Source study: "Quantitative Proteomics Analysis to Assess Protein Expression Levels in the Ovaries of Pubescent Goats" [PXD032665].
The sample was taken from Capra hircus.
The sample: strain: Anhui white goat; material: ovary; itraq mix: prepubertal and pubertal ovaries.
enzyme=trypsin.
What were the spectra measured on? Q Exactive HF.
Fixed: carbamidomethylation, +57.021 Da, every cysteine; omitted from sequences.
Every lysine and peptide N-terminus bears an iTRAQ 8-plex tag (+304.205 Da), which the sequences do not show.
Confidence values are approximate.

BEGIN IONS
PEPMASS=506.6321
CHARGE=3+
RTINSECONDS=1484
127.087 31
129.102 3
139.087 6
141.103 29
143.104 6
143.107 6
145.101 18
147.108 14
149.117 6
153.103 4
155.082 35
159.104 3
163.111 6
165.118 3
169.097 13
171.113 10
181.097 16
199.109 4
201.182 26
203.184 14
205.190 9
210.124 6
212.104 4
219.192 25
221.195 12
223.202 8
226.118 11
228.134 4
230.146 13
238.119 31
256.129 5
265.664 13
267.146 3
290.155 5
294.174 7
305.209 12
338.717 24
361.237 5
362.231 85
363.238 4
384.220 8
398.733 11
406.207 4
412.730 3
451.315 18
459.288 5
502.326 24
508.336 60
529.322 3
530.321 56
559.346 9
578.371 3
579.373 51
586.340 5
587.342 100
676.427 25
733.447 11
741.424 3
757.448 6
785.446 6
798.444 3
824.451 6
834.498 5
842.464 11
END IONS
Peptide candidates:
1. GPAGPTGPAGK 99%
Molecular formula: C53[13C]14H112N18[15N]2O19
Calculated mass: 1516.8823 Da
Precursor error: -5.2 ppm
Order not shown by the fragments: none
Fragment matches:
- 127.09: int. GP-CO
- 141.10: int. PA-CO
- 155.08: int. GP
- 169.10: int. PA
- 171.11: int. PT-CO
- 181.10: int. PT-H2O
- 199.11: int. PT
- 226.12: int. PAG
- 238.12: int. GPT-H2O
- 256.13: int. GPT
- 305.21: cleaved tag
- 338.72: y4++
- 362.23: b1+
- 451.32: y1+
- 459.29: b2+
- 502.33: a3+
- 508.34: y2+
- 530.32: b3+
- 559.35: a4+
- 579.37: y3+
- 587.34: b4+
- 676.43: y4+
- 733.45: y5+
- 757.45: a6+
- 785.45: b6+
- 824.45: b7-H2O+
- 834.50: y6+
- 842.46: b7+